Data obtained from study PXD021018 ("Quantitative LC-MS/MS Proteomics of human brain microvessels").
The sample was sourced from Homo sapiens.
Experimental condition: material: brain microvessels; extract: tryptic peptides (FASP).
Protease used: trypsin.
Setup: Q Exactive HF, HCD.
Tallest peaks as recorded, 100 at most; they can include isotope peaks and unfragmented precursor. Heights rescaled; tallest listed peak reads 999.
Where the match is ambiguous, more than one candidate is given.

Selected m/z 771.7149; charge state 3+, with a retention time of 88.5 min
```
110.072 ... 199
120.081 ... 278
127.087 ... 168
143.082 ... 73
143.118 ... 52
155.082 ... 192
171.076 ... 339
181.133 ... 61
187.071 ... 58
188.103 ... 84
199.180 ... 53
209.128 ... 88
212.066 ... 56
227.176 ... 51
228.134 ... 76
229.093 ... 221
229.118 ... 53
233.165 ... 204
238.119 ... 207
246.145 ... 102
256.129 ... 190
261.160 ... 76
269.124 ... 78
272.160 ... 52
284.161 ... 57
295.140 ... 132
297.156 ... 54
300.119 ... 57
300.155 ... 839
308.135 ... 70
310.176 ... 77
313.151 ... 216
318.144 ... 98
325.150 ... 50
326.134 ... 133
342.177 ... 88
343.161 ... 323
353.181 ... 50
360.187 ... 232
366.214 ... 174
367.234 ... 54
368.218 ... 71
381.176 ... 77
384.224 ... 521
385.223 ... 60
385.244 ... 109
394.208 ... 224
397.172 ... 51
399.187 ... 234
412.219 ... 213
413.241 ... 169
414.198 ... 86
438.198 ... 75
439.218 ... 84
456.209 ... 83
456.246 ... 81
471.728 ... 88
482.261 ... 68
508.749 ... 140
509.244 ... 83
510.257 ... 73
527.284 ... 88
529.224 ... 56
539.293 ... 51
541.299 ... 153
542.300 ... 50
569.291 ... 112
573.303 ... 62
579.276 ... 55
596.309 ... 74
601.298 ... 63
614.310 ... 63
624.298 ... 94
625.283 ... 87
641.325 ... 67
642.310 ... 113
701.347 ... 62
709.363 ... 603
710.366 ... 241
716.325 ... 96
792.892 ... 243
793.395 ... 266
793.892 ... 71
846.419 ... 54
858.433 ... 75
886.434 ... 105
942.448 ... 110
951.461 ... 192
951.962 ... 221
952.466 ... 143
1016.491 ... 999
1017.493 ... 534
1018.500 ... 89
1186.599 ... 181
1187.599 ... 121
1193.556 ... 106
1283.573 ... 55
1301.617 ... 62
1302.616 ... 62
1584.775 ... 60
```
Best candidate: GPTGVP[Oxidation]GFP[Oxidation]GLDGIP[Oxidation]GHP[Oxidation]GPP[Oxidation]GPR
Match probability: 65%
Could also be: something else (35%)
Precursor neutral mass: 2312.123 Da
Fragment assignments: 1016.49 -> y10, 709.36 -> y7, 1017.49 -> y10 iso1, 384.22 -> a5, 343.16 -> int. GLDG, 120.08 -> Imm-F, 793.40 -> y16 2+ iso1, 792.89 -> y16 2+, 710.37 -> y7 iso1, 399.19 -> int. P[Oxidation]GLD, 394.21 -> b5-H2O, 951.96 -> y19 2+ iso1, 313.15 -> b4, 412.22 -> b5, 238.12 -> b3-H2O, 110.07 -> Imm-H, 951.46 -> y19 2+, 155.08 -> b2, 256.13 -> b3, 1186.60 -> y12, 127.09 -> a2, 952.47 -> y19 2+ iso2, 508.75 -> y10 2+, 295.14 -> b4-H2O, 1187.60 -> y12 iso1, 642.31 -> y13-H2O 2+, 569.29 -> int. P[Oxidation]GLDGI, 942.45 -> y19-H2O 2+, 318.14 -> int. P[Oxidation]GF, 1018.50 -> y10 iso2, 456.21 -> int. P[Oxidation]GLDG, 381.18 -> int. P[Oxidation]GPP[Oxidation], 228.13 -> a3, 438.20 -> int. P[Oxidation]GPP[Oxidation]G, 596.31 -> y6, 793.89 -> y16 2+ iso2, 308.14 -> int. P[Oxidation]GH, 601.30 -> int. P[Oxidation]GFP[Oxidation]GL, 1301.62 -> y13, 1302.62 -> y13 iso1, 1584.78 -> y16, 284.16 -> int. P[Oxidation]GL, 846.42 -> y8, 539.29 -> y5, 325.15 -> int. GPP[Oxidation]G